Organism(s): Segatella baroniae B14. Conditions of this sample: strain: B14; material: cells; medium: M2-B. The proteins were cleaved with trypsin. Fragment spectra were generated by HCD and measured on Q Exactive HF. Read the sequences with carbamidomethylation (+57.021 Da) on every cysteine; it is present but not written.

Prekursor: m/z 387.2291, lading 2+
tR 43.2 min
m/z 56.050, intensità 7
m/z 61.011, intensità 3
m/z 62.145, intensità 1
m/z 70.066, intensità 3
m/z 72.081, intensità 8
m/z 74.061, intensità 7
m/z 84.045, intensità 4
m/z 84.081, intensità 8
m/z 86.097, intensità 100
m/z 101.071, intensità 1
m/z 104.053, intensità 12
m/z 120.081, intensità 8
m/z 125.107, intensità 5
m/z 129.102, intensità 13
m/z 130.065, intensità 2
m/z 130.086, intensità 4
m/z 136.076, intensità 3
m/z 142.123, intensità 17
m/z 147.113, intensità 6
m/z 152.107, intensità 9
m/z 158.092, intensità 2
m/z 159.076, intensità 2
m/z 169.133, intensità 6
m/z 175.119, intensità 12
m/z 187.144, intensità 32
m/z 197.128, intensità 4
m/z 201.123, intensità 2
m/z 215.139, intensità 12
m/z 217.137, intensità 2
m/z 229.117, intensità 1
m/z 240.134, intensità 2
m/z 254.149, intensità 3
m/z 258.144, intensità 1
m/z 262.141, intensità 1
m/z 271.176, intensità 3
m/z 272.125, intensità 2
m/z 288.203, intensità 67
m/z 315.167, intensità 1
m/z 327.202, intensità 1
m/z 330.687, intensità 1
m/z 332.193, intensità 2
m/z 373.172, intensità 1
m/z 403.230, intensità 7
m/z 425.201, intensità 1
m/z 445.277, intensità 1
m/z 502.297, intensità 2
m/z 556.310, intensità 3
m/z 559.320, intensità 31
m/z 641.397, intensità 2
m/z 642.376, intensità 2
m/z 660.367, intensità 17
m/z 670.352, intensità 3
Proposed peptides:
1. LTGVDIR (confident)
Mods: none | Formula: C33H60N10O11 | Error: -0.8 ppm | Intensity explained: 71% | Bonds covered: 6 of 6 | Source protein: Putative membrane protein (PBR_2390, D8DUB4) | Protein positions: 144-150 | Organism: Segatella baroniae | Observed mass: 772.444 Da | Residues whose order the peaks leave open: none
Peak labels: immonium V at 72.081, immonium T at 74.061, immonium L/I at 86.097, y1-NH3 at 158.092, internal TG at 159.076, y1 at 175.119, a2 at 187.144, b2-H2O at 197.128, internal DI-CO at 201.123, b2 at 215.139, internal DI at 229.117, internal TGV-H2O at 240.134, b3-H2O at 254.149, internal TGV at 258.144, y2-NH3 at 271.176, internal GVD at 272.125, y2 at 288.203, y6 2+ at 330.687, internal TGVD at 373.172, y3 at 403.230, y4 at 502.297, y5 at 559.320, y6 at 660.367